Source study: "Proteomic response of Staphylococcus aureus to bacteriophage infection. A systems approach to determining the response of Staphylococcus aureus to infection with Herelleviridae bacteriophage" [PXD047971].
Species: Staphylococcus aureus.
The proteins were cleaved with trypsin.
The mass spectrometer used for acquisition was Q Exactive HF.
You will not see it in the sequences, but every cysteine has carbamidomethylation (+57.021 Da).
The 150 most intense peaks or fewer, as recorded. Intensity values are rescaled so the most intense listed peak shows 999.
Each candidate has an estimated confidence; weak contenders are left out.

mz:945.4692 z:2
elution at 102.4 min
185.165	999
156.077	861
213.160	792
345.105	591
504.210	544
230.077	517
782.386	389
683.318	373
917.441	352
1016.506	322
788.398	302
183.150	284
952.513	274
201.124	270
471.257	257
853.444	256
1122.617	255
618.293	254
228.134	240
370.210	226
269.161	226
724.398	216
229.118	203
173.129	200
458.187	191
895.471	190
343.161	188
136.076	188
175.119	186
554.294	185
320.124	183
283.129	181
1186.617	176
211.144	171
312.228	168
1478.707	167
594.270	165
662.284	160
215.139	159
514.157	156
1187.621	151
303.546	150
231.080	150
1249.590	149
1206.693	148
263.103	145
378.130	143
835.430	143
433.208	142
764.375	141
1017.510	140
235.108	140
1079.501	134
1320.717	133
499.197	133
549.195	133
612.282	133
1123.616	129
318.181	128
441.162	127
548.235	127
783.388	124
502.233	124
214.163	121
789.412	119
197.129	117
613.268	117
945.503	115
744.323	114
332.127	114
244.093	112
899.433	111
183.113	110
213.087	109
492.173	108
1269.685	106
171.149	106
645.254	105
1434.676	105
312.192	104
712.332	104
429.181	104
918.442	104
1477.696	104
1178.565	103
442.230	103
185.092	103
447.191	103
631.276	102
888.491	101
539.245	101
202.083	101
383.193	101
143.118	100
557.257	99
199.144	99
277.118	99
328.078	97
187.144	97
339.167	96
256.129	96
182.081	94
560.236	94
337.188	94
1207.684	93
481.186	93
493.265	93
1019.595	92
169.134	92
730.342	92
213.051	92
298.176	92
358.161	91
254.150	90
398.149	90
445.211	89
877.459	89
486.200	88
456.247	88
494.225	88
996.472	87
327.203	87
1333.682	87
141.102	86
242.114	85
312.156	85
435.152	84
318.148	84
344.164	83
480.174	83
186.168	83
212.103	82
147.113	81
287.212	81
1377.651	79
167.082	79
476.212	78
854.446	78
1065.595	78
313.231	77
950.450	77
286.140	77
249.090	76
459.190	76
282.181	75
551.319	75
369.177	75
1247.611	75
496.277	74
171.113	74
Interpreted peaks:
mz,ion
156.077,y1 +H
269.161,y2 +I
370.210,y3 +T
471.257,y4 +T
618.293,y5 +M[Oxidation]
788.398,y7 +GL
917.441,y8 +E
1016.506,y9 +V
1186.617,y11 +GL
1333.682,y12 +F
213.160,b2 +VL
327.203,b3 +N
442.230,b4 +D
557.257,b5 +D
554.294,y5-CH4SO
724.398,y7-CH4SO
853.444,y8-CH4SO
899.433,y8-H2O
952.513,y9-CH4SO
1065.595,y10-CH4SO
1122.617,y11-CH4SO
1269.685,y12-CH4SO
539.245,b5-H2O
744.323,b7-NH3
185.165,a2
286.140,internal VEG
318.148,internal GLM[Oxidation]
318.181,internal FGL
320.124,internal DFG
343.161,internal LND
345.105,internal NDD
378.130,internal DDF
433.208,internal DFGL
435.152,internal DDFG
447.191,internal EGLM[Oxidation]
458.187,internal LNDD
492.173,internal NDDF
186.168,a2 13C
214.163,b2 13C
344.164,internal LND 13C
459.190,internal LNDD 13C
854.446,y8-CH4SO 13C
918.442,y8 13C
1017.510,y9 13C
1123.616,y11-CH4SO 13C
1187.621,y11 13C
Peptide call: VLNDDFGLVEGLM[Oxidation]TTIH (confidence 99%)
Modified residues: oxidation on M13
Formula: C83H132N20O28S
Calculated monoisotopic mass: 1888.9241 Da
Error: -0.1 ppm
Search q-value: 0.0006
Measured neutral mass: 1888.924 Da
Cleavage: one end was not made by the enzyme